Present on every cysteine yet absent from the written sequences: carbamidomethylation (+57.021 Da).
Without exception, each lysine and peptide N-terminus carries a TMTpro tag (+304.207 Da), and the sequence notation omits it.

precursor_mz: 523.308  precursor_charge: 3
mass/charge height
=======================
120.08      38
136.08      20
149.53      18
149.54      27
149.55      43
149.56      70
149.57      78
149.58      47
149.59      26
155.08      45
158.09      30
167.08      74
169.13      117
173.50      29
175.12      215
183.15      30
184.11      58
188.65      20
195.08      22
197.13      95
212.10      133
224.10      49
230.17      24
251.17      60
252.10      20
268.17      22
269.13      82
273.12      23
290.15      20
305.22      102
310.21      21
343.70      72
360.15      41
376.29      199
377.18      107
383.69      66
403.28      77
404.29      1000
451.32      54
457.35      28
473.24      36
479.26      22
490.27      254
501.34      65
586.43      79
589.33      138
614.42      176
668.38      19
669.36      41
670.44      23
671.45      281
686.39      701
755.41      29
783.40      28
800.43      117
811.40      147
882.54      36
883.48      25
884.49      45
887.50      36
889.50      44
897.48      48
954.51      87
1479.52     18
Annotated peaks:
ion	m/z
y1	175.12
y2	290.15
y3	377.18
y4	490.27
y5	589.33
y6	686.39
y6^2	343.70
y7	800.43
y8	897.48
y9	954.51
b1	404.29
b2	501.34
b3	614.42
b4	671.45
b6	882.54
y1-NH3	158.09
y2-NH3	273.12
y3-NH3	360.15
y4-NH3	473.24
y6-H2O	668.38
y6-NH3	669.36
y7-NH3	783.40
a1	376.29
a3	586.43
int(GP)	155.08
int(PV-CO)	169.13
int(PN-CO)	184.11
int(PV)	197.13
int(PN)	212.10
int(PIG)	268.17
int(GPN)	269.13
int(PVL)	310.21
int(PIGPN)	479.26
intact tag	305.22
Peptide candidates: {"VPIGPNPVLSDR": "secure"}
PTMs: only the fixed ones
Formula: C64[13C]7H119N17[15N]2O20
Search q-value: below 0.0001

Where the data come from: The biological material was derived from Mus musculus. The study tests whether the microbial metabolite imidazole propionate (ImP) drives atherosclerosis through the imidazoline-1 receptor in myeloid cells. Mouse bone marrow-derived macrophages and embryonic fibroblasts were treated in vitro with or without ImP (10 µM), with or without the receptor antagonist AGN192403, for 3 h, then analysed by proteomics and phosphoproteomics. Enzyme: trypsin. Run on Orbitrap Fusion, fragmented with HCD.